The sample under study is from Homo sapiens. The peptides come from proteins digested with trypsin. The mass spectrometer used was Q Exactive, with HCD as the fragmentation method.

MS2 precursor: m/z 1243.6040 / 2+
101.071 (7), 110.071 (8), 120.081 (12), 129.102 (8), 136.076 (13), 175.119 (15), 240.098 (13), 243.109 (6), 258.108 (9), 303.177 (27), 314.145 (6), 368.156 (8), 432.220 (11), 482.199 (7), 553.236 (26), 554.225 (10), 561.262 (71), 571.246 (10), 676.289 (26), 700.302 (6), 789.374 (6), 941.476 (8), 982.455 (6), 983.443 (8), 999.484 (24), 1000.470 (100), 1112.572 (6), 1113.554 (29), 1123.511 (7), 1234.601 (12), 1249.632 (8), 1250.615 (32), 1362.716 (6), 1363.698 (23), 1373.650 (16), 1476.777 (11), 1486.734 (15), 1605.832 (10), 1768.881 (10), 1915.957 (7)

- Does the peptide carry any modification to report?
  Yes, deamidation on N16.

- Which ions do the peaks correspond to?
  175.12  y1 +R
303.18  y2 +Q
432.22  y3 +E
561.26  y4 +E
676.29  y5 +N[Deamidated]
789.37  y6 +L
1000.47  y8 +PN
1113.55  y9 +L
1250.62  y10 +H
1363.70  y11 +L
1476.78  y12 +I
1605.83  y13 +E
1768.88  y14 +Y
1915.96  y15 +F
258.11  b2 +EQ
571.25  b5 +QNA
1123.51  b9
1373.65  b11 +LH
1486.73  b12 +L
982.46  y8-H2O
983.44  y8-NH3
240.10  b2-H2O
368.16  b3-H2O
482.20  b4-H2O
553.24  b5-H2O
554.23  b5-NH3
700.30  b6-H2O
1234.60  precursor-H2O(2+)
243.11  internal QN
314.15  internal QNA
101.07  immonium Q
110.07  immonium H
120.08  immonium F
136.08  immonium Y

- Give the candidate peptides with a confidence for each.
  EQQNAFYEILHLPNLN[Deamidated]EEQR
Conf.: very strong
Other contenders: none found

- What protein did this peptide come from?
  Immunoglobulin G-binding protein A (spa, P38507, Staphylococcus aureus), residues 219 to 238.

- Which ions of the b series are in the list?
  b2, b5, b9, b11 and b12.